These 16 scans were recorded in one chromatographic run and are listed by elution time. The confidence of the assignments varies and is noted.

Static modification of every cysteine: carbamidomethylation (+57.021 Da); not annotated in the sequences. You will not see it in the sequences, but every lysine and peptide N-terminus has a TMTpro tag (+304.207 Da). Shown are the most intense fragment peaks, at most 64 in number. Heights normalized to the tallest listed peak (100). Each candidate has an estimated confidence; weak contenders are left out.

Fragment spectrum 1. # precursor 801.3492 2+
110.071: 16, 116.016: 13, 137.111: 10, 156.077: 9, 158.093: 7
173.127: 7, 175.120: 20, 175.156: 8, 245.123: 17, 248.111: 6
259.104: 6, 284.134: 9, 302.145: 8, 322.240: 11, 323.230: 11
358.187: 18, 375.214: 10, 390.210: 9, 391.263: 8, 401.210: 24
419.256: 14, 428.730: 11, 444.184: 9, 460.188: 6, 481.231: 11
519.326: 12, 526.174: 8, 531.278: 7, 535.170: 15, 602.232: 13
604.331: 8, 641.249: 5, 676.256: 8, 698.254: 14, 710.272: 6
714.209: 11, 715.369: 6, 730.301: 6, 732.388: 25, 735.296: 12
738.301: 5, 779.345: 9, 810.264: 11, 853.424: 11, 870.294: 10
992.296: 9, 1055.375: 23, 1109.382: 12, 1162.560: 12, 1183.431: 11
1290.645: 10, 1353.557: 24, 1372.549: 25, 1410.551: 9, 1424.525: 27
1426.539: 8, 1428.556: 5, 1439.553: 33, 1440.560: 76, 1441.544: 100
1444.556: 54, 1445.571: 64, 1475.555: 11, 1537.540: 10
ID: NQGQCCCAGSR
Estimated probability: 99%
Chemical formula: C53[13C]7H101N21[15N]2O22S3; Protein: Aldehyde dehydrogenase, mitochondrial (ALDH2, P05091); Protein's organism: Homo sapiens; Termini: one end was not made by the enzyme
Fragment annotation: y1-NH3+ at 158.093; y1+ at 175.120; y2-NH3+ at 245.123; y3-NH3+ at 302.145; y4+ at 390.210; a1+ at 391.263; b1+ at 419.256; a2+ at 519.326; b3+ at 604.331; y6+ at 710.272; b4-NH3+ at 715.369; b4+ at 732.388; y7+ at 870.294; y9+ at 1055.375; y10+ at 1183.431; b10-NH3+ at 1410.551

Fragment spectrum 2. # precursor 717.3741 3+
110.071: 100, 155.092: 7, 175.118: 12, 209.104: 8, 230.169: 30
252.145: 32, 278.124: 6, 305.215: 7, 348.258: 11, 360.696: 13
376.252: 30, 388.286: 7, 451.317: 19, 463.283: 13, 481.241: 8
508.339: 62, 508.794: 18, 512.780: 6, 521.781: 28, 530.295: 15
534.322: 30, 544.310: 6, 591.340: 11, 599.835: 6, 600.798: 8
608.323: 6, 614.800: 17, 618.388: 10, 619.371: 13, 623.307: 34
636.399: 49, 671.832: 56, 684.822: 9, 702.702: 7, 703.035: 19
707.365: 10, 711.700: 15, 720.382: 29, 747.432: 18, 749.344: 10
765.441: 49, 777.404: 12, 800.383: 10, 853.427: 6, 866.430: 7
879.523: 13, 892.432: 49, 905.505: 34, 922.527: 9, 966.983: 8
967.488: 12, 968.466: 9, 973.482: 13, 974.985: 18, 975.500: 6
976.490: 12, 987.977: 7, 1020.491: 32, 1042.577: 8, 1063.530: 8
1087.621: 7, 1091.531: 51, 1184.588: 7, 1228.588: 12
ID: ASAGEGDQAHREQ[Deamidated]GK
Estimated probability: 90%
Chemical formula: C76[13C]14H146N24[15N]4O32; Protein: Synemin (SYNM, O15061); Protein's organism: Homo sapiens
Fragment annotation: imm(H) at 110.071; internal AH at 209.104; whole tag at 305.215; a1+ at 348.258; b1+ at 376.252; y1+ at 451.317; b2+ at 463.283; y2+ at 508.339; y6-NH3++ at 521.781; y6++ at 530.295; b3+ at 534.322; b4+ at 591.340; b10++ at 614.800; y3-H2O+ at 619.371; y10-NH3++ at 707.365; prec-NH3+++ at 711.700; b5+ at 720.382; b6+ at 777.404; y12-NH3++ at 800.383; b7+ at 892.432; y5-NH3+ at 905.505; y5+ at 922.527; b8+ at 1020.491; a9+ at 1063.530; b9+ at 1091.531; b10+ at 1228.588

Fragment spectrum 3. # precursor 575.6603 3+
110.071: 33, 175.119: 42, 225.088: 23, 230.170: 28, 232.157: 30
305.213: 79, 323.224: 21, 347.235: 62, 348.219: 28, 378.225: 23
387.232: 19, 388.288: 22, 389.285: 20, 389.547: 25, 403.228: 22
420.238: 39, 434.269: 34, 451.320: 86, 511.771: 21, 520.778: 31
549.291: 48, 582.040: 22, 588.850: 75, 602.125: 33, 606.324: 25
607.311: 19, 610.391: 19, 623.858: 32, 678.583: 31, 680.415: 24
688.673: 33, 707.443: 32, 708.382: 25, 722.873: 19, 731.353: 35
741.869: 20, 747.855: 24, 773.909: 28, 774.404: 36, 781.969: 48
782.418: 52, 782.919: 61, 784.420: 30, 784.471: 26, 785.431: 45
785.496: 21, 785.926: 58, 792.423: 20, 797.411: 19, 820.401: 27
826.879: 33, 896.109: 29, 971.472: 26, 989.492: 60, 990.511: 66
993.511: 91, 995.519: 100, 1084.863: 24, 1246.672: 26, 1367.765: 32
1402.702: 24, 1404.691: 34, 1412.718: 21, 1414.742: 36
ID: DEPQR[Deamidated]ETLK
Estimated probability: 15%
Lower-ranked matches: DEPQ[Deamidated]RETLK (10%)
Fragment annotation, assuming the first: whole tag at 305.213; b1+ at 420.238; y1+ at 451.320; b2+ at 549.291; y7++ at 588.850; b4+ at 774.404

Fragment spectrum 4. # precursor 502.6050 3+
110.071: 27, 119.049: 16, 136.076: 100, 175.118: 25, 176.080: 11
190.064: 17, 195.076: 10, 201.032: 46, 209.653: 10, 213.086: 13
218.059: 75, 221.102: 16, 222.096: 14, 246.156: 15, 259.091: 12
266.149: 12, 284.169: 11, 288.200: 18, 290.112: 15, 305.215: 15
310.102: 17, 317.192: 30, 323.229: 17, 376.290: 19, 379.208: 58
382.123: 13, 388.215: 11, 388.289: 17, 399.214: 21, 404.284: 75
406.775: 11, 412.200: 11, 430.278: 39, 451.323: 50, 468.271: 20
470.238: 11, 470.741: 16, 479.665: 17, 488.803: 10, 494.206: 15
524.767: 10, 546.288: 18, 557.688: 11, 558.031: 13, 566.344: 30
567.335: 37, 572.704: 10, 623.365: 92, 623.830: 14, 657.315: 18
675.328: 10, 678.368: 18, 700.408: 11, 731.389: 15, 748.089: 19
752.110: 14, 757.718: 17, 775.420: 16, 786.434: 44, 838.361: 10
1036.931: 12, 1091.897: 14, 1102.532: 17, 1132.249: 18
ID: VPDDPE[Dehydrated]HLAAR
Estimated probability: 90%
Chemical formula: C60[13C]7H105N17[15N]2O20; Protein: Lambda-crystallin homolog (CRYL1, Q9Y2S2); Protein's organism: Homo sapiens
Fragment annotation: imm(H) at 110.071; y1+ at 175.118; y2+ at 246.156; y5++ at 284.169; whole tag at 305.215; y3+ at 317.192; a1+ at 376.290; y7-H2O++ at 379.208; y7++ at 388.215; b1+ at 404.284; y4+ at 430.278; y5+ at 567.335; y6+ at 678.368; b4+ at 731.389; y7+ at 775.420; y10+ at 1102.532

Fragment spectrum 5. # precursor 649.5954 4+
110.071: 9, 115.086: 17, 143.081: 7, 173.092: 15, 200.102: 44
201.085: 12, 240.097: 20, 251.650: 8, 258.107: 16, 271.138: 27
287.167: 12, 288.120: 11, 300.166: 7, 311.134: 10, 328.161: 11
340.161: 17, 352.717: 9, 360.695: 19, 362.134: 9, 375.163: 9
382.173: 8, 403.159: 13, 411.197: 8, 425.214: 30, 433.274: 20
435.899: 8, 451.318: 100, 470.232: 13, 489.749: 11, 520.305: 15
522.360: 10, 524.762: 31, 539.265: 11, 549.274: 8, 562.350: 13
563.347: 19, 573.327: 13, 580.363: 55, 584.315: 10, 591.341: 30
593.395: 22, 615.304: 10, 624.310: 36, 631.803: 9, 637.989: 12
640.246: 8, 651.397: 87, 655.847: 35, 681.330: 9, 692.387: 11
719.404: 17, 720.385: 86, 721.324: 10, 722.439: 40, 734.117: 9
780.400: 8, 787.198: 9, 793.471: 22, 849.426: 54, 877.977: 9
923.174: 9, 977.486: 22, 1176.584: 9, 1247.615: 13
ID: QSAEEQAQARAQ[Deamidated]AQAAAEK
Estimated probability: 50%
Lower-ranked matches: QSAEEQAQARAQAQ[Deamidated]AAAEK (35%)
Protein: Plectin (PLEC, Q15149); Protein's organism: Homo sapiens
Fragment annotation, assuming the first: internal AA-CO at 115.086; internal AA at 143.081; internal AE-CO at 173.092; internal QA at 200.102; internal AE at 201.085; internal EQ-H2O at 240.097; internal EQ at 258.107; internal AQA at 271.138; internal SAE at 288.120; internal QAQ at 328.161; y4-H2O++ at 352.717; b1+ at 433.274; y1+ at 451.318; b2+ at 520.305; y2-H2O+ at 562.350; a3+ at 563.347; b3-H2O+ at 573.327; y2+ at 580.363; b3+ at 591.341; y3+ at 651.397; a4+ at 692.387; b4+ at 720.385; y4+ at 722.439; y5+ at 793.471; b5+ at 849.426; b6+ at 977.486; b8+ at 1176.584; b9+ at 1247.615

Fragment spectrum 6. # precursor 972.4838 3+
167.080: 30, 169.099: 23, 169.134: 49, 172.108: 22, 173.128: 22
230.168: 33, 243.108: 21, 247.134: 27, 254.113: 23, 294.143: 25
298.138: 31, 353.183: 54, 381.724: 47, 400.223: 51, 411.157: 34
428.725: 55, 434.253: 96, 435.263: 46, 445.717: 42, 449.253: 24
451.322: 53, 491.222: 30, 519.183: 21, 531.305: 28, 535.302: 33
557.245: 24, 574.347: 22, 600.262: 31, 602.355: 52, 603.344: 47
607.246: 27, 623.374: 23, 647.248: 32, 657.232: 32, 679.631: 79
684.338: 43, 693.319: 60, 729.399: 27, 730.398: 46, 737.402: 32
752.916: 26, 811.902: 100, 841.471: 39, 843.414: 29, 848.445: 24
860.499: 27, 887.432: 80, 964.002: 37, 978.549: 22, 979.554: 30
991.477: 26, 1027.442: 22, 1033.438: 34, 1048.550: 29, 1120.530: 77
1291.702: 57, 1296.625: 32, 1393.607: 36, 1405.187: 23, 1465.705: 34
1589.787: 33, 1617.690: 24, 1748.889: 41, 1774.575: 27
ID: EPAQCTEQATVDTNSLQNGDK selected as M+1
Estimated probability: 99%
Chemical formula: C107[13C]14H198N30[15N]4O46S; Protein: Breast carcinoma-amplified sequence 1 (BCAS1, O75363); Protein's organism: Homo sapiens
Fragment annotation: b1+ at 434.253; y1+ at 451.322; internal QCTE at 519.183; b2+ at 531.305; a3+ at 574.347; b3+ at 602.355; y3+ at 623.374; b4+ at 730.398; y4+ at 737.402; y5-NH3+ at 848.445; y6+ at 978.549; y6+ iso1 at 979.554; b6+ at 991.477; y7-NH3+ at 1048.550; b7+ at 1120.530

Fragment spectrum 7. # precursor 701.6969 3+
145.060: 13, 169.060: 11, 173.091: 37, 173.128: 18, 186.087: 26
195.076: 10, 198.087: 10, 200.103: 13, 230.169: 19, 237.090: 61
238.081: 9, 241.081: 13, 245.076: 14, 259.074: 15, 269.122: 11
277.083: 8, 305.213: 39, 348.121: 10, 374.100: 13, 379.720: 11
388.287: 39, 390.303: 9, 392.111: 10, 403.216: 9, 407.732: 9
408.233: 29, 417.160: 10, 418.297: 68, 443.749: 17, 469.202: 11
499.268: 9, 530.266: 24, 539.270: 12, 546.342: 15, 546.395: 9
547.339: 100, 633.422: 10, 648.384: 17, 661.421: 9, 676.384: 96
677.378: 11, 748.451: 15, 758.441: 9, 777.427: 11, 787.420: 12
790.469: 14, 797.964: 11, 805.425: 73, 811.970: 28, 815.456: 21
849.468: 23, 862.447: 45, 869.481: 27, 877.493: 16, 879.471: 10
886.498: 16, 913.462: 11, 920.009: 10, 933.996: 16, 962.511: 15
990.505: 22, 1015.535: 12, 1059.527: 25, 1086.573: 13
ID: LEEEGQSLKDEM[Oxidation]A
Estimated probability: 99%
Chemical formula: C76[13C]14H149N17[15N]4O33S; Protein: Glial fibrillary acidic protein (GFAP, P14136); Protein's organism: Homo sapiens; Termini: one end was not made by the enzyme
Fragment annotation: y2-CH4SO+ at 173.091; internal GQ at 186.087; y2+ at 237.090; internal DE at 245.076; internal EM[Oxidation]-H2O at 259.074; internal EM[Oxidation] at 277.083; whole tag at 305.213; y3-H2O+ at 348.121; internal DEM[Oxidation]-H2O at 374.100; a1+ at 390.303; internal DEM[Oxidation] at 392.111; y4-CH4SO+ at 417.160; b1+ at 418.297; internal LK at 546.395; b2+ at 547.339; internal SLK at 633.422; a3+ at 648.384; internal LKD at 661.421; b3+ at 676.384; internal KDE at 677.378; internal SLKD at 748.451; a4+ at 777.427; b4-H2O+ at 787.420; b4+ at 805.425; b9++ at 811.970; y5-CH4SO+ at 849.468; b5+ at 862.447; b10++ at 869.481; y5+ at 913.462; b11++ at 933.996; a6+ at 962.511; b6+ at 990.505; b7-H2O+ at 1059.527

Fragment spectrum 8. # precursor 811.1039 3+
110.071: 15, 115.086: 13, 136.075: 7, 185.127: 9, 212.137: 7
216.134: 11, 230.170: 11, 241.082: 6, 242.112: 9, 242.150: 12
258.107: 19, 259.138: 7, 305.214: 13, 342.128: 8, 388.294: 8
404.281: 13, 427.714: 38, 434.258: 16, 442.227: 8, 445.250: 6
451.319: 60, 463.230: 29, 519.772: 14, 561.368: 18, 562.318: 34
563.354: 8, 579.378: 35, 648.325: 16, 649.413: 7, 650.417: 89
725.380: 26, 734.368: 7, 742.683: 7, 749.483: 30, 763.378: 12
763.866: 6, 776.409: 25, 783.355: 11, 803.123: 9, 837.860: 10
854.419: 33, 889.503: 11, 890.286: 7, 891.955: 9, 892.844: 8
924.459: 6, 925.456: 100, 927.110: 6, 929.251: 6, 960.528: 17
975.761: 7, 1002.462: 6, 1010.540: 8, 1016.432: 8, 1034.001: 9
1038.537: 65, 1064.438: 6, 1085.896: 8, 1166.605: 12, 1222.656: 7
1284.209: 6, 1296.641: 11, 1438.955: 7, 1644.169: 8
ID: EQYEALQEETRVAQK selected as M+1
Estimated probability: 60%
Lower-ranked matches: EQYEALQ[Deamidated]EETRVAQK (30%)
Protein: Microtubule-actin cross-linking factor 1, isoforms 1/2/3/4/5 (MACF1, Q9UPN3); Protein's organism: Homo sapiens
Fragment annotation, assuming the first: imm(Y) at 136.075; internal AL at 185.127; internal LQ at 242.150; internal QE at 258.107; whole tag at 305.214; b1+ at 434.258; internal EALQ at 442.227; y1+ at 451.319; y2-H2O+ at 561.368; b2+ at 562.318; y2+ at 579.378; y3+ at 650.417; b3+ at 725.380; y4+ at 749.483; b4+ at 854.419; b5+ at 925.456; a6+ at 1010.540; b6+ at 1038.537; b7+ at 1166.605

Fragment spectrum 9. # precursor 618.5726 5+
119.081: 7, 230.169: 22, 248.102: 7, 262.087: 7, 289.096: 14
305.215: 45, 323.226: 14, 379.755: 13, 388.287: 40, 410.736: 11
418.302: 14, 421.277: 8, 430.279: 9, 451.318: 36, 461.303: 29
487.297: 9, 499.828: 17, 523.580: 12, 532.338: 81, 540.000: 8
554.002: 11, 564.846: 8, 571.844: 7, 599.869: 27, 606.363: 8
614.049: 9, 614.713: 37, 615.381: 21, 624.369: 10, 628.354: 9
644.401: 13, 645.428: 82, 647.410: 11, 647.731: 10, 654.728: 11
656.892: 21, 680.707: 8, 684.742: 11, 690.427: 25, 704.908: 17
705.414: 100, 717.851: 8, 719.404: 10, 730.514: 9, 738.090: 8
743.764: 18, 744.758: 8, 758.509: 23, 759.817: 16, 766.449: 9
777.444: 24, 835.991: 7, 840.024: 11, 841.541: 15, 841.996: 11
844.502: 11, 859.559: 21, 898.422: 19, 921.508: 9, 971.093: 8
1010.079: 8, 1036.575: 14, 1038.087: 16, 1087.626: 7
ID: LNLLTCQVKPNAEDKK selected as M+1
Estimated probability: 99%
Chemical formula: C112[13C]28H239N27[15N]8O38S; Protein: Arf-GAP with SH3 domain, ANK repeat and PH domain-containing protein 1 (ASAP1, Q9ULH1); Protein's organism: Homo sapiens
Fragment annotation: internal TC at 262.087; internal CQ at 289.096; whole tag at 305.215; b1+ at 418.302; y1+ at 451.318; y3++ at 499.828; b2+ at 532.338; y5++ at 599.869; y8+++ at 614.713; internal KPN at 644.401; b3+ at 645.428; y9+++ at 647.731; y6++ at 656.892; y10+++ at 690.427; y7++ at 705.414; a4+ at 730.514; y11+++ at 743.764; b4+ at 758.509; y12+++ at 777.444; b9++ at 840.024; b5-H2O+ at 841.541; b5+ at 859.559; y9++ at 971.093; b13-H2O++ at 1036.575

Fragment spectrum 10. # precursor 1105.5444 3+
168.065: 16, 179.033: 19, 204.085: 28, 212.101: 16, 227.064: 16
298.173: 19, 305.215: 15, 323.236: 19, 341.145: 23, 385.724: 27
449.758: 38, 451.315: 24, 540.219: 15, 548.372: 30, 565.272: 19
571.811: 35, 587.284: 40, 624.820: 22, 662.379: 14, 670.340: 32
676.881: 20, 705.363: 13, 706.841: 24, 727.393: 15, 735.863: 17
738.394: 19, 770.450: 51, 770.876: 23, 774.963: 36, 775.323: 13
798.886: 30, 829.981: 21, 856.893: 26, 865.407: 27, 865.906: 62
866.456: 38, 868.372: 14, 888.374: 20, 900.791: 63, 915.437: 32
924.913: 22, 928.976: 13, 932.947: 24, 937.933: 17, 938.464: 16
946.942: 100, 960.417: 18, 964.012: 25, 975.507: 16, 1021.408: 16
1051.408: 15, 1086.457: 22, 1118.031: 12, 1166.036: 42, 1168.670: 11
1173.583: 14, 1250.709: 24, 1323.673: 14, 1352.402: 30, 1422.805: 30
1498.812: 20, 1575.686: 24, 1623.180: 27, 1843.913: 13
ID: TVQHQDCSPLSGDYVIEDVQGDDK selected as M+1
Estimated probability: 50%
Fragment annotation: internal SPL at 298.173; whole tag at 305.215; b4++ at 385.724; b5++ at 449.758; y1+ at 451.315; b7++ at 587.284; b10++ at 735.863; y4+ at 738.394; b4+ at 770.450; b11-NH3++ at 770.876; b12-H2O++ at 798.886; b13-NH3++ at 856.893; b13++ at 865.407; b13++ iso1 at 865.906; y5+ at 866.456; b14-H2O++ at 937.933; b14++ at 946.942; b18-H2O++ at 1166.036; b7+ at 1173.583; y14+ at 1843.913

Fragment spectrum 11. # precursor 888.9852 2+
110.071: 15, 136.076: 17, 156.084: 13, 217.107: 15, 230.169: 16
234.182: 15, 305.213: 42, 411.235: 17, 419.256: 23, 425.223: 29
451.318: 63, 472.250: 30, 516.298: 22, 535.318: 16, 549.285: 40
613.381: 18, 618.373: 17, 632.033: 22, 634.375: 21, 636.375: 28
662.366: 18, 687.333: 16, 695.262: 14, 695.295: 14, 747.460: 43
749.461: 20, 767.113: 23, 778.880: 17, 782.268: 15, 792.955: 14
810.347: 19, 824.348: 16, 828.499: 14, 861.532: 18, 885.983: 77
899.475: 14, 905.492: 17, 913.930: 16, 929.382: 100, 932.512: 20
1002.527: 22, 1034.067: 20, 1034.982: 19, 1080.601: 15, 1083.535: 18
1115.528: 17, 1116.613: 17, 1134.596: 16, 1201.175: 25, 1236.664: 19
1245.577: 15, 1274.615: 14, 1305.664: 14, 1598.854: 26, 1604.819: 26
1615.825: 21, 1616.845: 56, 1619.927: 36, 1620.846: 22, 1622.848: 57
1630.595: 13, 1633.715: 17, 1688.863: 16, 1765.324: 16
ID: unassigned

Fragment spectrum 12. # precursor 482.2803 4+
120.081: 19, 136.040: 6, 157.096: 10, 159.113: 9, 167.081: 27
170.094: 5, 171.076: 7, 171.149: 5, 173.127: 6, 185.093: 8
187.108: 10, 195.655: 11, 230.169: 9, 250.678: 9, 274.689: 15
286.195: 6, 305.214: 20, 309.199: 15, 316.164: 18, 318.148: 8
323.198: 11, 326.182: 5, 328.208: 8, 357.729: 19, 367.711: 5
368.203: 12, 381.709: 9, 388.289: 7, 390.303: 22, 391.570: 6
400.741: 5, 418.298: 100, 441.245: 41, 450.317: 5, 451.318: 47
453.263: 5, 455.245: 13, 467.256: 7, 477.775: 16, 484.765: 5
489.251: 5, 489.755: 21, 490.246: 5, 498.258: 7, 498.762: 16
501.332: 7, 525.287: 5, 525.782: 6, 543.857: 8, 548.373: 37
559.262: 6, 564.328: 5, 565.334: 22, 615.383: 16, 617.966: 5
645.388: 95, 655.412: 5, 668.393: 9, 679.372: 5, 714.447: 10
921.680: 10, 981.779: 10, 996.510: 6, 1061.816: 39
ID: IM[Oxidation]NT[Dehydrated]FSVVPSPK
Estimated probability: 65%
Lower-ranked matches: IM[Oxidation]NTFSVVPS[Dehydrated]PK (20%)
Fragment annotation, assuming the first: imm(F) at 120.081; y2++ at 274.689; whole tag at 305.214; y3-H2O++ at 309.199; y4-H2O++ at 357.729; a1+ at 390.303; b1+ at 418.298; y1+ at 451.318; prec-H2O++++ at 477.775; b2-CH4SO+ at 501.332; y2+ at 548.373; b2+ at 565.334; b3+ at 679.372; y4-H2O+ at 714.447; b6+ at 996.510

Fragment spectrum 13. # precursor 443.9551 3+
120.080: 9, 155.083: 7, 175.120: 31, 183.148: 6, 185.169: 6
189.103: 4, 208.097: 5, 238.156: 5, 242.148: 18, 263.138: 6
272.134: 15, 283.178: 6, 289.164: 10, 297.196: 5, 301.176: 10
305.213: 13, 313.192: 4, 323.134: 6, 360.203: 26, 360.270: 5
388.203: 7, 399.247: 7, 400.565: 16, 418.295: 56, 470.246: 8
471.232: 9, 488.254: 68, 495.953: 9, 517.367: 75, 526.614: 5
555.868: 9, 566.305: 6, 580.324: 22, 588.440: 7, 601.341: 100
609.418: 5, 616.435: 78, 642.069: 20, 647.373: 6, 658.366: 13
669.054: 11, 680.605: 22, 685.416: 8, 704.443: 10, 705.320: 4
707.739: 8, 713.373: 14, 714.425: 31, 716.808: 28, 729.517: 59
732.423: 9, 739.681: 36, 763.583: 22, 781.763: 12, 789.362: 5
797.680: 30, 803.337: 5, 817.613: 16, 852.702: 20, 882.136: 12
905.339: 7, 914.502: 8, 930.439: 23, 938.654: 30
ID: LVVLLQANR
Estimated probability: 99%
Chemical formula: C54[13C]7H109N15[15N]2O15; Protein: Annexin A5 (ANXA5, P08758); Protein's organism: Homo sapiens; Termini: one end was not made by the enzyme
Fragment annotation: y1+ at 175.120; internal LQ at 242.148; y2-NH3+ at 272.134; y2+ at 289.164; y5++ at 301.176; whole tag at 305.213; y3+ at 360.203; b1+ at 418.295; y4-H2O+ at 470.246; y4-NH3+ at 471.232; y4+ at 488.254; b2+ at 517.367; a3+ at 588.440; y5+ at 601.341; b3+ at 616.435; y6+ at 714.425; b4+ at 729.517

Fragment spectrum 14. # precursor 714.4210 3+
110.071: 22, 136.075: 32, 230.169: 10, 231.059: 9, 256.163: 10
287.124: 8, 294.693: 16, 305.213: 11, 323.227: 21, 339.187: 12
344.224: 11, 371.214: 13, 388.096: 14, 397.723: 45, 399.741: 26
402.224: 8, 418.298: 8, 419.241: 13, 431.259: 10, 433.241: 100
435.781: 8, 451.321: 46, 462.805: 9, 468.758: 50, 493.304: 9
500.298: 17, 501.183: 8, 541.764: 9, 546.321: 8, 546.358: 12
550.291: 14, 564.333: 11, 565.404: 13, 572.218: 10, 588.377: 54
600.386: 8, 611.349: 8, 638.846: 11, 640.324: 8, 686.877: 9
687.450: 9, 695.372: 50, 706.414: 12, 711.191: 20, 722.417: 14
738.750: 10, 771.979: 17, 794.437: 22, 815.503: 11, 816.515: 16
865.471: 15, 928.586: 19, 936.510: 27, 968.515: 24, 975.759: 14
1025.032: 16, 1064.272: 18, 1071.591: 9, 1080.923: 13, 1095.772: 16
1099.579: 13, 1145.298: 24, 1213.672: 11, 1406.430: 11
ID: SATMVAAYLIQVHK selected as M+1
Estimated probability: 99%
Chemical formula: C85[13C]14H164N20[15N]4O25S; Protein: Phosphatidylglycerophosphatase and protein-tyrosine phosphatase 1 (PTPMT1, Q8WUK0); Protein's organism: Homo sapiens
Fragment annotation: imm(H) at 110.071; imm(Y) at 136.075; y2++ at 294.693; whole tag at 305.213; y3++ at 344.224; y4-NH3++ at 399.741; y1+ at 451.321; b3-H2O+ at 546.321; b3+ at 564.333; y2+ at 588.377; y3+ at 687.450; b4+ at 695.372; b5+ at 794.437; y4+ at 815.503; b6+ at 865.471; y5+ at 928.586; b7+ at 936.510; b8+ at 1099.579

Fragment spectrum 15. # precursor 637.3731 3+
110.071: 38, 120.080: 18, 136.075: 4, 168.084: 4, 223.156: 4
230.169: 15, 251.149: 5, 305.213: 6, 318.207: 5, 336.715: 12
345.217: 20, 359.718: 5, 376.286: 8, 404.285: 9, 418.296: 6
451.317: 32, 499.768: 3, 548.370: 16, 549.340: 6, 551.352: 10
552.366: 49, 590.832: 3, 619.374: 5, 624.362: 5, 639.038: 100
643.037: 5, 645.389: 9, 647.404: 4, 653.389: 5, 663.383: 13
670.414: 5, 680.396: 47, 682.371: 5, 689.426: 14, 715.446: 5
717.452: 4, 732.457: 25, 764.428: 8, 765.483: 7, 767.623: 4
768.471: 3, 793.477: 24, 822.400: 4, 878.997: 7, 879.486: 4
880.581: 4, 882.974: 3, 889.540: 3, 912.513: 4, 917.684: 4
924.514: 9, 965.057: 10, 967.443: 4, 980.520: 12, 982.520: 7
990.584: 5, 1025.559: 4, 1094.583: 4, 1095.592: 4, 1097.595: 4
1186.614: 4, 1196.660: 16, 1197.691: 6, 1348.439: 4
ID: unknown

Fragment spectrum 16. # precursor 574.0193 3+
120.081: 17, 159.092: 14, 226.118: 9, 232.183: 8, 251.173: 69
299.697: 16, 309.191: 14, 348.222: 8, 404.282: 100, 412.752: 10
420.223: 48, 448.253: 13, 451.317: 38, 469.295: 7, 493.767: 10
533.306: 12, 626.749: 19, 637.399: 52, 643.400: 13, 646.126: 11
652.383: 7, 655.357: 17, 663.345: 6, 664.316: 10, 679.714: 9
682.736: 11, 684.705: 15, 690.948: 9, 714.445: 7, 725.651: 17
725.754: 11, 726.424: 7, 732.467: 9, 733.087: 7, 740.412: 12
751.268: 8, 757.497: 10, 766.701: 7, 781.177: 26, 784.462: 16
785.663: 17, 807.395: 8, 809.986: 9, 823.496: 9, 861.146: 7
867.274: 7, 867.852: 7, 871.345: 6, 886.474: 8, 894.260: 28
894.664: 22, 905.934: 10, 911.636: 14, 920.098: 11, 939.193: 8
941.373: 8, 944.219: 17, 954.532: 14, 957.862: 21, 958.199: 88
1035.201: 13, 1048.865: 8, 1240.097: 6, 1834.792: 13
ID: VPPPQIFWK
Estimated probability: 99%
Chemical formula: C73[13C]14H132N14[15N]4O17; Protein: Palladin (PALLD, Q8WX93); Protein's organism: Homo sapiens; Termini: one end was not made by the enzyme
Fragment annotation: imm(F) at 120.081; imm(W) at 159.092; b1+ at 404.282; internal PPPQ at 420.223; y1+ at 451.317; internal PPPQI at 533.306; y2+ at 637.399; y3+ at 784.462; b5+ at 823.496

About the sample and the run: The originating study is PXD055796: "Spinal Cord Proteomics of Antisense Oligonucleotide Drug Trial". In terms of species, the sample is from Homo sapiens. Conditions of this sample: run type: fraction series; material: spinal cord tissue; extract: high-pH reversed-phase peptide fraction; fraction: 43. The sample was digested using trypsin. Data were collected with HCD fragmentation on Orbitrap Astral.